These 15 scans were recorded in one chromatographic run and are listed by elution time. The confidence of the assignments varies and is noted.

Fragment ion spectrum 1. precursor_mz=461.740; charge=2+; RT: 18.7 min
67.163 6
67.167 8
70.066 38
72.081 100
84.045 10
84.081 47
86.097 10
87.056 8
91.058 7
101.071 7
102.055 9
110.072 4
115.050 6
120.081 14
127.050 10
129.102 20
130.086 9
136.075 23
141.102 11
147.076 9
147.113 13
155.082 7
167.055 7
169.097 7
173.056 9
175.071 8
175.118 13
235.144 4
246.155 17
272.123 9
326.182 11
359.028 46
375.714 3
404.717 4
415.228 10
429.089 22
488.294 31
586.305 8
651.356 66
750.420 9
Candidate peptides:
  GDVYK(gg)AR | very strong
Backbone bonds with an ion: 5 of 6
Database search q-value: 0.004
Specificity: one end was not made by the enzyme
Fragment ions: imm. V 72.081, imm. Y 136.075, b2 173.056, y1 175.118, y2 246.155, b3 272.123, y4++ 326.182, y5++ 375.714, y3 488.294, y4 651.356, y5 750.420

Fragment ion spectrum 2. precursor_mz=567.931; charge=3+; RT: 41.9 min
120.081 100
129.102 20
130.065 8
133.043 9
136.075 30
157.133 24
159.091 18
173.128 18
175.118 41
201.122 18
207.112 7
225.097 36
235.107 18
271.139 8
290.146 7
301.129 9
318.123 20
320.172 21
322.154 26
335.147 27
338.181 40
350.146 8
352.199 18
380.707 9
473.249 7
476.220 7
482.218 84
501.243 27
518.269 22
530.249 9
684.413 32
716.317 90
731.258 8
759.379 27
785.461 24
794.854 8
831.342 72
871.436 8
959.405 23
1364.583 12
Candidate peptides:
  LSHYK(gg)QN(deam)FSFC(cam)R | strong
Backbone bonds with an ion: 10 of 11
Fragment ions: imm. F 120.081, imm. C(cam) 133.043, imm. Y 136.075, a2 173.128, y1 175.118, b2 201.122, int FS-CO 207.112, int SH 225.097, int FS 235.107, int HY 301.129, y2-NH3 318.123, b3-H2O 320.172, y2 335.147, b3 338.181, y5-NH3++ 350.146, a4 473.249, y3 482.218, b4 501.243, y5 716.317, y11++ 794.854, y6 831.342, b6 871.436, y7 959.405, y9 1364.583

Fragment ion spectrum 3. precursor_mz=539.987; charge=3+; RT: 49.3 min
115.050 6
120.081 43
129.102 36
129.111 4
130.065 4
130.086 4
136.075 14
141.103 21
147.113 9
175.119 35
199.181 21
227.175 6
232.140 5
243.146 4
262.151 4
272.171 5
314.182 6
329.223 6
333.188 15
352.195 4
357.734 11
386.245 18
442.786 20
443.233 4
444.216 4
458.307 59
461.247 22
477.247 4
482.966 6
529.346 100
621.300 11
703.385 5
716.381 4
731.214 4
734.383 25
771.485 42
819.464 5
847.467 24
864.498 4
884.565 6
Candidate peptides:
  K(gg)YASGLLK(gg)AGLIR | moderate
Fragment ions: imm. Y 136.075, y1 175.119, int LL-CO 199.181, int LL 227.175, int K(gg)A 314.182, y6++ 386.245, y7++ 442.786, y4 458.307, b3 477.247, y5 529.346, b5 621.300, b6-H2O 716.381, b6 734.383, y6 771.485, b7 847.467, y7 884.565

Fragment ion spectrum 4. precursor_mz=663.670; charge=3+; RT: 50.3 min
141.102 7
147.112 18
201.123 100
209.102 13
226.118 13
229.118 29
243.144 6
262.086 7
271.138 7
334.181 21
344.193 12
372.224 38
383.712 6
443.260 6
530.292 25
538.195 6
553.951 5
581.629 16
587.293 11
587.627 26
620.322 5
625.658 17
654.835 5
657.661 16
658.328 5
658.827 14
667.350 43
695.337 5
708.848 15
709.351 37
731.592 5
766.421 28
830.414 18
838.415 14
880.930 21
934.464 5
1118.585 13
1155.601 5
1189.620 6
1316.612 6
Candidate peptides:
  DLTK(gg)TC(cam)EFIVHSAPQK isolated at M+1 | very strong
Backbone bonds with an ion: 10 of 15
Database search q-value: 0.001
Fragment ions: y1 147.112, a2 201.123, int PQ 226.118, b2 229.118, int TC(cam) 262.086, y6++ 334.181, int TK(gg) 344.193, y3 372.224, y7++ 383.712, y4 443.260, y5 530.292, int TC(cam)EF 538.195, y14+++ 587.293, y14+++ 13C 587.627, parent-NH3+++ 657.661, y11++ 658.328, y11++ 13C 658.827, y6 667.350, y12++ 708.848, y12++ 13C 709.351, y7 766.421, y10 1155.601

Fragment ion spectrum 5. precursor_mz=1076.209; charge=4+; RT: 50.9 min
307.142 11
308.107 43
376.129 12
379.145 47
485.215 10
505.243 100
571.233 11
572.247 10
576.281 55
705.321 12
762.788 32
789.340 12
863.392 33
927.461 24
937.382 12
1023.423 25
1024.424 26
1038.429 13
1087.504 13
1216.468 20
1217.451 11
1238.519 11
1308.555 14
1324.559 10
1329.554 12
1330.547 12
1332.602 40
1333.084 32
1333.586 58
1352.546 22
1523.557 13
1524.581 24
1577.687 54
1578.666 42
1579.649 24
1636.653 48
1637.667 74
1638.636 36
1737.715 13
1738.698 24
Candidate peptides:
  C(cam)FAGYTGPHC(cam)DQELPVC(cam)QSLK(gg)C(cam)PQNSQC(cam)SAEAPTC(cam)K isolated at M+2 | strong
Backbone bonds with an ion: 14 of 35
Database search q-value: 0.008
Fragment ions: y2 307.142, b2 308.107, int C(cam)QS 376.129, b3 379.145, int PVC(cam)Q 485.215, y4 505.243, int PVC(cam)QS 572.247, y5 576.281, y6 705.321, y14++ 789.340, y8 863.392, y9 1023.423, y9 13C 1024.424, y11 1238.519, y22++ 1332.602, y12 1352.546, b13 1523.557, y14 1577.687, b14 1636.653, b14 13C 1637.667, y15 1737.715

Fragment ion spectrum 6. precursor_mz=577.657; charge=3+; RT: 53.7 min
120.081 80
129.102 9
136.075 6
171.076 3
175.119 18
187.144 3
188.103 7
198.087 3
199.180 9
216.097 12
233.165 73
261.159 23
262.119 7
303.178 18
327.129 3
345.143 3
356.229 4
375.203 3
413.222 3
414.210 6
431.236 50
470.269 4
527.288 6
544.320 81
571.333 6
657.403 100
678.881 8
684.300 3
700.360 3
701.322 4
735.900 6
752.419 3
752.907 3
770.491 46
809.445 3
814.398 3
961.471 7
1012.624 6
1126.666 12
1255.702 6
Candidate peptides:
  LFNTENK(gg)LLLQQR | very strong
Backbone bonds with an ion: 12 of 12
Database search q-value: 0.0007
Specificity: one end was not made by the enzyme
Fragment ions: imm. F 120.081, y1 175.119, int NT-CO 188.103, int NT-H2O 198.087, int NT 216.097, a2 233.165, b2 261.159, int FN 262.119, y2 303.178, int NTE-H2O 327.129, int NTE 345.143, int K(gg)L 356.229, b3 375.203, y3-H2O 413.222, y3-NH3 414.210, y3 431.236, int NK(gg)L 470.269, y4-NH3 527.288, y4 544.320, y5 657.403, y10++ 678.881, b6-H2O 701.322, y11++ 735.900, y6 770.491, y12++ 809.445, b7 961.471, y7 1012.624, y8 1126.666, y9 1255.702

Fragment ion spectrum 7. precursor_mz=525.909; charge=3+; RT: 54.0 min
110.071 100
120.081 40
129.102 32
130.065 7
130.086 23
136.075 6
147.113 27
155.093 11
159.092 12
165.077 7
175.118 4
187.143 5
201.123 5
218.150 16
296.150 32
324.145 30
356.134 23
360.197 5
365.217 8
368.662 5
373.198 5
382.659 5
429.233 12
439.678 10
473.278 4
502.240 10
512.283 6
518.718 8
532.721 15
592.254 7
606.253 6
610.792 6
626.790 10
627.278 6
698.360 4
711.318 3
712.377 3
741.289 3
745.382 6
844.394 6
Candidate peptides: no reliable match

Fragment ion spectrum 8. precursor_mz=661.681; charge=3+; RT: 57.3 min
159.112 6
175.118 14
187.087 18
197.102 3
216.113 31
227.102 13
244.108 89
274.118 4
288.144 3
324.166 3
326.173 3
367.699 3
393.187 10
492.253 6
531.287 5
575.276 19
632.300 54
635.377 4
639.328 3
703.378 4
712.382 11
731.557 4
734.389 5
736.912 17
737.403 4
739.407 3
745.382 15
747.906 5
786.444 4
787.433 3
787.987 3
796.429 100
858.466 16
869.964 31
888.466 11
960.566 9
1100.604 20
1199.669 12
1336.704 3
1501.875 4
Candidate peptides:
  GWFPASHVK(gg)LLGPSSER isolated at M+1 | very strong
Backbone bonds with an ion: 12 of 16
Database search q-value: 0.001
Fragment ions: y1 175.118, a2 216.113, b2 244.108, y5++ 288.144, int SHV 324.166, int PASH 393.187, int PASHV 492.253, y14+++ 531.287, y5 575.276, y6 632.300, y12-H2O++ 703.378, y12++ 712.382, int PASHVK(gg) 734.389, y7 745.382, y13++ 747.906, y14-H2O++ 787.433, b14++ 796.429, y8 858.466, y15++ 869.964, y9 1100.604, y10 1199.669

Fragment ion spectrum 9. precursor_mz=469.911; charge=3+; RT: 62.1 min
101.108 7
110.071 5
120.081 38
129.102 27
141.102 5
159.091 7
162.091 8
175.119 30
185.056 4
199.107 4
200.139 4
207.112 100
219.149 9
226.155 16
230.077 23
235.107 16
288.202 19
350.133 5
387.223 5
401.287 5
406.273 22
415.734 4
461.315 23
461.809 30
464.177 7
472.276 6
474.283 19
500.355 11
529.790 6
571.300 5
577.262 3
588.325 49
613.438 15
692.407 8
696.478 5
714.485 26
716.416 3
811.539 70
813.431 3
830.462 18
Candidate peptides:
  SFDNIK(gg)NWIR isolated at M+1 | very strong
Backbone bonds with an ion: 8 of 9
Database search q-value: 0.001
Fragment ions: imm. F 120.081, imm. W 159.091, y1 175.119, a2 207.112, int DN 230.077, b2 235.107, y2 288.202, b3 350.133, y5++ 415.734, b4 464.177, y6++ 472.276, y3 474.283, y4-NH3 571.300, b5 577.262, y4 588.325, y5-NH3 813.431, y5 830.462

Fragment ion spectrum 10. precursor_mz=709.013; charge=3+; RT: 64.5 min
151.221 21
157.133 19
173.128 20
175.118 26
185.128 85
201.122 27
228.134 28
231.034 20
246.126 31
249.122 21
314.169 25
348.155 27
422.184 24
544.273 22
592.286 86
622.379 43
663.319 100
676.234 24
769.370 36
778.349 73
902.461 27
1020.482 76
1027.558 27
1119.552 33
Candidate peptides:
  LAEFLGDQMVK(gg)DAGLSC(cam)R isolated at M+1 | very strong
Backbone bonds with an ion: 9 of 17
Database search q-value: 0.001
Fragment ions: a2 157.133, int LS-CO 173.128, y1 175.118, b2 185.128, int LS 201.122, b3 314.169, int AEF 348.155, y3 422.184, y5 592.286, y6 663.319, y7 778.349, y8 1020.482, y9 1119.552

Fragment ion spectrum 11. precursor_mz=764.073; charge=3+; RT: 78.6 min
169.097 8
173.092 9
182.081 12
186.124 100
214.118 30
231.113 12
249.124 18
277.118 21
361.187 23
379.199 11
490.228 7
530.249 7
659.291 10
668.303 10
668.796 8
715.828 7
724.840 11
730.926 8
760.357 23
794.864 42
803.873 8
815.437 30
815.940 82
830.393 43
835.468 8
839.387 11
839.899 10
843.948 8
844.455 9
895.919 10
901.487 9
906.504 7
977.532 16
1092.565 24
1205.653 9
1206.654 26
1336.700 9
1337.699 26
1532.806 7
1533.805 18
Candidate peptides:
  NVFELGPPVMLDAATLK(gg)TMK isolated at M+1 | strong
Backbone bonds with an ion: 12 of 19
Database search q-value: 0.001
Fragment ions: a2 186.124, b2 214.118, b3 361.187, y3 379.199, b4 490.228, y14++ 815.437, y14++ 13C 815.940, y6 835.468, y15++ 843.948, y15++ 13C 844.455, y7 906.504, y9 1092.565, y10 1205.653, y10 13C 1206.654, y11 1336.700, y11 13C 1337.699, y13 1532.806, y13 13C 1533.805

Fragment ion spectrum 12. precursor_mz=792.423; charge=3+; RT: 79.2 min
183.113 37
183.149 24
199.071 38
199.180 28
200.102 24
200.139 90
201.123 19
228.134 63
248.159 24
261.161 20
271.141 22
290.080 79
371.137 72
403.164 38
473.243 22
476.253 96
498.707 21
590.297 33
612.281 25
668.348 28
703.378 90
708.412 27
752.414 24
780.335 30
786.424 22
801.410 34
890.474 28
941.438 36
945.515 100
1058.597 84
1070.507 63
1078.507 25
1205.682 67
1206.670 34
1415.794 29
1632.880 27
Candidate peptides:
  QVC(cam)EIIESPLFLK(gg)LNPMTK isolated at M+1 | very strong
Backbone bonds with an ion: 9 of 18
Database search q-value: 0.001
Fragment ions: a2 200.139, b2 228.134, y2 248.159, int LF 261.161, int C(cam)E 290.080, b3-NH3 371.137, int C(cam)EI 403.164, y4 476.253, y5 590.297, b5-H2O 612.281, y6 703.378, y11++ 708.412, parent-NH3+++ 786.424, b8-H2O 941.438, y7 945.515, y8 1058.597, y9 1205.682, y11 1415.794

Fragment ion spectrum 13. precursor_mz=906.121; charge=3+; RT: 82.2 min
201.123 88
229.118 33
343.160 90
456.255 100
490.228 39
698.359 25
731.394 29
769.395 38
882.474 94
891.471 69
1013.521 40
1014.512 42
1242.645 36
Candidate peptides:
  DLNFLEDSPSLK(gg)DIMLANQPSPR isolated at M+2 | strong
Backbone bonds with an ion: 8 of 22
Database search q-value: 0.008
Fragment ions: a2 201.123, b2 229.118, b3 343.160, y4 456.255, b4 490.228, y6 698.359, y7 769.395, y8 882.474, y9 1013.521

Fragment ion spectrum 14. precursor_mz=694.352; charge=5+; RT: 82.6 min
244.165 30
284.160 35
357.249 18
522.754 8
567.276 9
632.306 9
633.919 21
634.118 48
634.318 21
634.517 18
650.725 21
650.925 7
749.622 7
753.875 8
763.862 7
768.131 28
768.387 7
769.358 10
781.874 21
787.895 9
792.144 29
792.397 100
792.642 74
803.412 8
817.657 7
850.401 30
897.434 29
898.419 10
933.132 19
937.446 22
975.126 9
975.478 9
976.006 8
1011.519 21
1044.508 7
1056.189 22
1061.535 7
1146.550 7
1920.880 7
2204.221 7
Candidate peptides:
  LSTPGQSPHGTYTTLLLHAFQATFGAHC(cam)DLPK isolated at M+1 | strong
Backbone bonds with an ion: 10 of 31
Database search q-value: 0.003
Fragment ions: y2 244.165, b3-H2O 284.160, y3 357.249, y9++ 522.754, y15+++ 567.276, y5 632.306, y29^5 633.919, y29^5 13C 634.118, y29^5 13C2 634.318, y29^5 13C3 634.517, b8 768.387, y6 769.358, y14++ 781.874, y15++ 850.401, y8 897.434, y16-NH3++ 898.419, y18-NH3++ 1011.519, y9 1044.508, y19-H2O++ 1061.535

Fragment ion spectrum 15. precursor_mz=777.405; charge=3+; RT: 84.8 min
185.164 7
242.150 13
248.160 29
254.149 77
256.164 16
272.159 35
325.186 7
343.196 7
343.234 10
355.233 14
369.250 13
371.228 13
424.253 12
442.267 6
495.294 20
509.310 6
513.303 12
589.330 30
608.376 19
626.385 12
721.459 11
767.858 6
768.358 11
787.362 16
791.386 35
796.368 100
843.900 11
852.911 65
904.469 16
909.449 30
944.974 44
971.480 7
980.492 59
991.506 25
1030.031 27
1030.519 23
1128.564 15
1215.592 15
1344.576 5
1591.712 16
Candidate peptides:
  GTIVAALLGW(diox)TSHSISDGNGLTK | strong
Backbone bonds with an ion: 14 of 22
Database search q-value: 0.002
Fragment ions: int VAA 242.150, y2 248.160, b3-H2O 254.149, int AAL 256.164, b3 272.159, y3-H2O 343.234, int IVAA 355.233, int AALL 369.250, b4 371.228, b5-H2O 424.253, b5 442.267, b6-H2O 495.294, b6 513.303, y6 589.330, b7-H2O 608.376, b7 626.385, b8-H2O 721.459, y14++ 767.858, y14++ 13C 768.358, y15-H2O++ 787.362, y8 791.386, y15++ 796.368, y16-H2O++ 843.900, y16++ 852.911, y9 904.469, y17++ 909.449, y18++ 944.974, y19-H2O++ 971.480, y19++ 980.492, y10 991.506, y20++ 1030.031, y11 1128.564, y12 1215.592

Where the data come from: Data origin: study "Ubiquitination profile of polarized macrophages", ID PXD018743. Sample: Mus musculus. Enzymatic digestion was performed using trypsin. The peptide ions were fragmented by HCD; the mass spectrometer was Q Exactive.